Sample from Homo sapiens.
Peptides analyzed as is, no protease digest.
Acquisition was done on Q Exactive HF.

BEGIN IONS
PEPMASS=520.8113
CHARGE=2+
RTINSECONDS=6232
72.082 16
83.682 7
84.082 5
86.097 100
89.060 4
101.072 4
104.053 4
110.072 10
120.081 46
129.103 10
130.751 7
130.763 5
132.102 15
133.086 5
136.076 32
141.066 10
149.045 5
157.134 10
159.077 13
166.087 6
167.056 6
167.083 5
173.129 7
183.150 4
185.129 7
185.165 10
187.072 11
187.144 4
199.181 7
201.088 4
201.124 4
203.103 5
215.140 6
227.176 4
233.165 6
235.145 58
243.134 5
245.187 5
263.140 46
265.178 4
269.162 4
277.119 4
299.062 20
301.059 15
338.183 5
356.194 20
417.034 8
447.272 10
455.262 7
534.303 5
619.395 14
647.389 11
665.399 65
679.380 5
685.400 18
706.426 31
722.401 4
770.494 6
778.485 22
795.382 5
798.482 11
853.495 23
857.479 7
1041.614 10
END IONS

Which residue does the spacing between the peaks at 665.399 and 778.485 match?
Subtraction gives 113.086, which matches the residue mass of leucine or isoleucine (L/I) (113.084).

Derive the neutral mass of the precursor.
The calculation (m/z − 1.00728) × 2 returns 1039.608 Da.

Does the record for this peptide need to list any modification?
The answer is no.

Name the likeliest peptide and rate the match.
YVLPLVHSL (high)

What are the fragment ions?
imm(L/I) = 86.097, y6 = 665.399, a2 = 235.145, b2 = 263.140, imm(Y) = 136.076, y7 = 778.485, y3 = 356.194, imm(V) = 72.082, y1 = 132.102, y6-H2O = 647.389, internal-PLVH = 447.272, imm(H) = 110.072, y4 = 455.262, internal-PLVHS = 534.303, y3-H2O = 338.183, y2-H2O = 201.124

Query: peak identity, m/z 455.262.
m/z 455.262, ion y4, the last 4 residues (VHSL), charge 1+.

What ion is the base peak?
The peak at m/z 86.097 comes from imm(L/I), that is, the immonium ion of leucine or isoleucine.